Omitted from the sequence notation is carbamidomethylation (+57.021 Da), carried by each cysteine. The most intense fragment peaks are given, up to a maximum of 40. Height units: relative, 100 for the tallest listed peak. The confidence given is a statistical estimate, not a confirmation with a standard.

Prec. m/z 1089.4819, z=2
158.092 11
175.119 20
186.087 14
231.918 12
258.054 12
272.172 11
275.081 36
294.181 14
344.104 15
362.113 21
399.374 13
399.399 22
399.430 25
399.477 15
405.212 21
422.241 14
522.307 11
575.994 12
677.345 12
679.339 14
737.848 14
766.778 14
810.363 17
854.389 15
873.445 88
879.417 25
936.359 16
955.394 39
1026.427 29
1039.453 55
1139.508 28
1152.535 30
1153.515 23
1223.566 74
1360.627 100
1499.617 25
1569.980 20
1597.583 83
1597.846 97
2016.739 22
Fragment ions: 294.18 [y2]; 422.24 [y3]; 679.34 [y5]; 879.42 [y7]; 1039.45 [y8]; 1152.54 [y9]; 1223.57 [y10]; 1360.63 [y11]; 275.08 [b2]; 362.11 [b3]; 955.39 [b8]; 1026.43 [b9]; 1139.51 [b10]; 1499.62 [b13]; 405.21 [y3-NH3]; 258.05 [b2-NH3]; 344.10 [b3-H2O]
Interpretation: CNSLDEVHALCEAQEQFK (99%)
Formula: C90H140N26O33S2
Precursor mass error: -1.2 ppm
Share of listed intensity explained: 48%
Bond coverage: 10 of 17

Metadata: Biological source: Schistosoma mansoni. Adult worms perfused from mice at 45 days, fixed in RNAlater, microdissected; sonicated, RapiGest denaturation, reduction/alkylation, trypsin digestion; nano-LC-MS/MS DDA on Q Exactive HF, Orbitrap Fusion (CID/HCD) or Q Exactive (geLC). Recorded for this sample: material: esophageal fragment; time: adult, 45 days after mouse infection. Protein cleavage by trypsin.